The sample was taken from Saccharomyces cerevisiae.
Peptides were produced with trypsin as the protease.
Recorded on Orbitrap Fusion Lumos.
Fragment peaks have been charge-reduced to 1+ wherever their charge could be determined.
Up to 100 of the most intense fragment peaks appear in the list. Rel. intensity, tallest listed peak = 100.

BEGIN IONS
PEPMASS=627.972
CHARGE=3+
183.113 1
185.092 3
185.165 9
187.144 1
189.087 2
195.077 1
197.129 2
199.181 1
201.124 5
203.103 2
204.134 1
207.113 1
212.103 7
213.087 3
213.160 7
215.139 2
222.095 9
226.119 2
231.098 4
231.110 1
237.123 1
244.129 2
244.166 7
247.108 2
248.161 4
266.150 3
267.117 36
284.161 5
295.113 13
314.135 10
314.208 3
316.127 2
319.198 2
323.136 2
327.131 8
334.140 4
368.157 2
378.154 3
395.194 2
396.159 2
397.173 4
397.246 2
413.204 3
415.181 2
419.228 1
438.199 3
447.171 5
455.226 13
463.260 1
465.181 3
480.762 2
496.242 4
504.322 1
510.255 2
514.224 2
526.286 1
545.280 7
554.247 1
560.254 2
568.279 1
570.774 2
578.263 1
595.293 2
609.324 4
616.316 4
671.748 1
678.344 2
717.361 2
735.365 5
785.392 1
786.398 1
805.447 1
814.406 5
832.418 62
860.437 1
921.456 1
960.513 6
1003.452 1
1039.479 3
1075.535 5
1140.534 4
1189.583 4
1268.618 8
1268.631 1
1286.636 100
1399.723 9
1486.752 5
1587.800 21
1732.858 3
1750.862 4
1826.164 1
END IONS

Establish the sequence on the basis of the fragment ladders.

The precursor m/z of 627.972 at charge 3+ translates to a neutral mass of 1880.894 Da.

For the y series, read from the C-terminus and start from water plus a proton (19.018):
y2 248.161: +229.143 = possibly K + T
y3 319.198: +71.037 = A
y 678.344: +359.146 = a gap that this step does not resolve
y 735.365: +57.021 = G
y 832.418: +97.053 = P
y 960.513: +128.095 = K
y 1075.535: +115.022 = D
y 1189.583: +114.048 = N
y 1286.636: +97.053 = P
y 1399.723: +113.087 = L/I
y 1486.752: +87.029 = S
y 1587.800: +101.048 = T
y 1750.862: +163.062 = Y
Beyond the last y ion, up to the whole peptide (MH+): 131.04 = M

From the N-terminus, the b series, with one proton (1.007) as its origin:
b2 295.113: +294.106 = possibly F + M(+15.99), or M + Y
b3 396.159: +101.046 = T

These steps get as far as MYTSLPNDKPG[359.146]A[229.143], leaving the gaps open. I and L are not distinguished.

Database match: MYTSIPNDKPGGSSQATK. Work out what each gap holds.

The gap of 359.146 is GSSQ, calculated 359.144.
The gap of 229.143 is TK, calculated 229.143.
Calculated mass 1880.894 Da; observed 1880.894 Da.

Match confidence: almost certain
Marked peaks: 183.113 internal SI-H2O, 189.087 internal TS, 201.124 internal SI, 212.103 internal PN, 244.129 internal DK, 248.161 y2, 267.117 a2, 295.113 b2, 319.198 y3, 327.131 internal PND, 396.159 b3, 455.226 internal PNDK, 465.181 b4-H2O, 480.762 y10++, 514.224 internal PGGSSQ, 578.263 b5-H2O, 595.293 y12++, 678.344 y7, 735.365 y8, 785.392 y16-H2O++, 814.406 y9-H2O, 832.418 y9, 960.513 y10, 1075.535 y11, 1189.583 y12, 1268.618 y13-H2O, 1286.636 y13, 1399.723 y14, 1486.752 y15, 1587.800 y16, 1732.858 y17-H2O, 1750.862 y17